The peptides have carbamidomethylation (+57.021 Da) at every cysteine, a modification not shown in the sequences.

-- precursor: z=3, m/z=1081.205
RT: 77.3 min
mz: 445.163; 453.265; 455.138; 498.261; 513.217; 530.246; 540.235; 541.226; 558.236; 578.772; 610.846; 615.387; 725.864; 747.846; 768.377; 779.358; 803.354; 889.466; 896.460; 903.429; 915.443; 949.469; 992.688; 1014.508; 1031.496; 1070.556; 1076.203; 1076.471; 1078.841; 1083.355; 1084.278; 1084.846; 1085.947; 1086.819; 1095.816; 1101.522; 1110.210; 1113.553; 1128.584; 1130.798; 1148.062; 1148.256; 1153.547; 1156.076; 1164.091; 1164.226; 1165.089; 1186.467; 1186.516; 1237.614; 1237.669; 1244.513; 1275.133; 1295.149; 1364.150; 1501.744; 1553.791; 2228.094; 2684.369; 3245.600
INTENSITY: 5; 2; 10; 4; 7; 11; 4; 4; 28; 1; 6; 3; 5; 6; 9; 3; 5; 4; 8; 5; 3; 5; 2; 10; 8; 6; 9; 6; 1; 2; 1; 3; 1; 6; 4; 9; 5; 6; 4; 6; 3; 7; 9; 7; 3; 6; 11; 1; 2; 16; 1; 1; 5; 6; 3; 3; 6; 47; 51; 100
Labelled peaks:
2228.094,y20
1164.091,y21++
1237.614,y22++
2684.369,y24
558.236,b5
768.377,b7
915.443,b8
1014.508,b9
540.235,b5-H2O
530.246,a5
Suggested sequence: IEGEEPIFVPSFYGNLDDKNFESPSVALK
Match confidence: about even, 60%
Competing matches: another sequence or form (about even, 40%)
Observed mass: 3240.593 Da

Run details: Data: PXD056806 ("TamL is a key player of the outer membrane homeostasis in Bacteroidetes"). The sample is from Flavobacterium johnsoniae. Conditions of this sample: medium: CYE medium. Digestion of the proteins employed trypsin. Data were collected on timsTOF Pro.